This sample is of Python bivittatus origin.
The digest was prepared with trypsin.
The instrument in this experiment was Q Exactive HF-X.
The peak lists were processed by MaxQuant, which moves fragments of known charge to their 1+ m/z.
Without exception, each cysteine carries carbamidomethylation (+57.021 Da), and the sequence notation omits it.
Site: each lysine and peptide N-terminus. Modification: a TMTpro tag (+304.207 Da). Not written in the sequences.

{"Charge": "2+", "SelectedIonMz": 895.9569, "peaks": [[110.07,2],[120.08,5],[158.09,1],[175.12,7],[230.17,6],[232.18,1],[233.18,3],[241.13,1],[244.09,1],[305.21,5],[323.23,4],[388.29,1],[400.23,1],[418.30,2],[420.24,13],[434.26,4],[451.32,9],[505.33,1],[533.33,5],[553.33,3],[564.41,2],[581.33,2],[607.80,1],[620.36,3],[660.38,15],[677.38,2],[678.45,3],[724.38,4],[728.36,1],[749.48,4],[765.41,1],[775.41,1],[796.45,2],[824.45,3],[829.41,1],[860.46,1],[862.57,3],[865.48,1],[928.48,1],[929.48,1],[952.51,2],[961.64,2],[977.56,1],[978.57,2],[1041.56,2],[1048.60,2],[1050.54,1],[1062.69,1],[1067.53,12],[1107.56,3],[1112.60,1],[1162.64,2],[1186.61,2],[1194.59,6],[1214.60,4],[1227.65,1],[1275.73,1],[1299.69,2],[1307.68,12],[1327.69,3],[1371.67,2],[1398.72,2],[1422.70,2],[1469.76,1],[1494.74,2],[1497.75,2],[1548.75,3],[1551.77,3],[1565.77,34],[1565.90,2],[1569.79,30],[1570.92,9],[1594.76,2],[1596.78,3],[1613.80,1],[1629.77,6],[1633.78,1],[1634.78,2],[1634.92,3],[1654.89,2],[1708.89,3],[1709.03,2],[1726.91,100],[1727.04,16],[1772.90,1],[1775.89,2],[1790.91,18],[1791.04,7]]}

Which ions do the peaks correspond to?
175.12 y1 +R, 724.38 y6, 1371.67 y12, 420.24 b1 +D, 533.33 b2 +I, 620.36 b3 +S, 677.38 b4 +G, 824.45 b5 +F, 952.51 b6 +Q, 1067.53 b7 +D, 1214.60 b8 +F, 1327.69 b9 +I, 1398.72 b10 +A, 1469.76 b11 +A, 158.09 y1-NH3, 400.23 y4-CH4SO, 660.38 y6-CH4SO, 775.41 y7-CH4SO, 1050.54 y9-CH4SO, 1107.56 y10-CH4SO, 1194.59 y11-CH4SO, 1307.68 y12-CH4SO, 505.33 a2, 796.45 a5, 1186.61 a8, 1299.69 a9, 1790.91 precursor, 120.08 F immonium, 305.21 whole tag

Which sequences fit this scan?
DISGFQDFIAAM(ox)R
Assignment confidence: confident, 99%

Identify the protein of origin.
sn-1-specific diacylglycerol lipase ABHD11 (ABHD11, A0A9F2RAN7), residues 163 to 175.

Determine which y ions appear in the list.
y1, y6 and y12.

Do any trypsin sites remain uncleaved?
Missed sites: 0.

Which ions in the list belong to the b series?
b1, b2, b3, b4, b5, b6, b7, b8, b9, b10 and b11.